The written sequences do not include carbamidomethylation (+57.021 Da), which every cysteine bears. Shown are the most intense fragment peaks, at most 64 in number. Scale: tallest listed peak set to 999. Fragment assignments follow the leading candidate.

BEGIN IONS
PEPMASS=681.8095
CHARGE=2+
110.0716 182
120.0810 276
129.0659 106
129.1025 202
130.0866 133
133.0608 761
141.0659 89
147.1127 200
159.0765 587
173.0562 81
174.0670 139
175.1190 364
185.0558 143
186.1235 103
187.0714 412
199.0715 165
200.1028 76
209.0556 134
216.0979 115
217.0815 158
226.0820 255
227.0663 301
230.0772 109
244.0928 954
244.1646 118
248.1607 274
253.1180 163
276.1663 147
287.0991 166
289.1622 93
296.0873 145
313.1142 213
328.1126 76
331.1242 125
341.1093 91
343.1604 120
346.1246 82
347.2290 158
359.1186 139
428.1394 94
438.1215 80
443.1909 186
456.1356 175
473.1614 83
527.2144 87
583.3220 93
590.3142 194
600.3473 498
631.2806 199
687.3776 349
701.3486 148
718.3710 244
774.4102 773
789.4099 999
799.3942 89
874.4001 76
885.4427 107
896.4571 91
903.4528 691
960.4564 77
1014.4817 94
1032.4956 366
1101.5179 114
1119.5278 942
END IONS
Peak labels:
- y1, 175.1190
- int SE-H2O, 199.0715
- a2, 216.0979
- int SE, 217.0815
- b2-H2O, 226.0820
- b2-NH3, 227.0663
- b2, 244.0928
- y2, 276.1663
- b3-H2O, 313.1142
- int SEE-H2O, 328.1126
- b3, 331.1242
- int SEE, 346.1246
- y5-NH3, 583.3220
- y5, 600.3473
- y6, 687.3776
- y7, 774.4102
- y8-H2O, 885.4427
- y8, 903.4528
- y9-H2O, 1014.4817
- y9, 1032.4956
- y10-H2O, 1101.5179
- y10, 1119.5278
Shortlist:
1. DQSEESSPNLTR, probability 99%
Modifications: none; Calculated monoisotopic mass: 1361.6059 Da; Mass error: -1.1 ppm; Matched intensity: 47%; Bonds covered: 8 of 11

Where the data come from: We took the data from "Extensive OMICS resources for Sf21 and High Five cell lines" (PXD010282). The study covers Spodoptera frugiperda and Trichoplusia ni. The sample: strain: Sf21; material: cells; extract: tryptic peptides, high pH reversed-phase prefractionated; method: MaxQuant Andromeda peak list, HCD FTMS. Cleaved with trypsin. Processing: isotope clusters collapsed and converted to charge 1; other peaks left as measured.